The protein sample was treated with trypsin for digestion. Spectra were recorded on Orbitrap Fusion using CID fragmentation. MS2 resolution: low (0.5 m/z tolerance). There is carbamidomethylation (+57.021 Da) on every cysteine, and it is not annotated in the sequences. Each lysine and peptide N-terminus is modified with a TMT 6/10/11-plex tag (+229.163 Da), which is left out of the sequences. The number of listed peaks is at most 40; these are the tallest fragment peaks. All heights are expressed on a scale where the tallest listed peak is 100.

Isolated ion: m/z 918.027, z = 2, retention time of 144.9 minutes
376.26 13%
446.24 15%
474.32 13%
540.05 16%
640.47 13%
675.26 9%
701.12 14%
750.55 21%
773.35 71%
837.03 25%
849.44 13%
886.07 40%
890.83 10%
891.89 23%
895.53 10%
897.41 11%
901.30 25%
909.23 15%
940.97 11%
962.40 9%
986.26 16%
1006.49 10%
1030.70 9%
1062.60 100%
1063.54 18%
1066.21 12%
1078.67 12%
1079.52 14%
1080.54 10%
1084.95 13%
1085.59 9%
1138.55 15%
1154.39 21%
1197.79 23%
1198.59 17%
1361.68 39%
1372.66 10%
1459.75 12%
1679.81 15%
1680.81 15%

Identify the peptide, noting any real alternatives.
1. PFPSDGGVVLFNK: 0.99

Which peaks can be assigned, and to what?
| m/z | ion |
|---|---|
| 376.26 | y1 |
| 446.24 | a2 |
| 474.32 | b2 |
| 750.55 | y4 |
| 773.35 | b5 |
| 849.44 | y5 |
| 909.23 | precursor-H2O^2+ |
| 1062.60 | y8 |
| 1063.54 | y8 isotope |
| 1085.59 | b9 |
| 1361.68 | y11 |
| 1459.75 | b12 |

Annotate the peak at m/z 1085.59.
It is b9 at m/z 1085.59: the first 9 residues (PFPSDGGVV), charge 1+.

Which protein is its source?
EMILIN-2 (EMILIN2, Q9BXX0), residues 916 to 928.

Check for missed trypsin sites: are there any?
Missed sites: 0.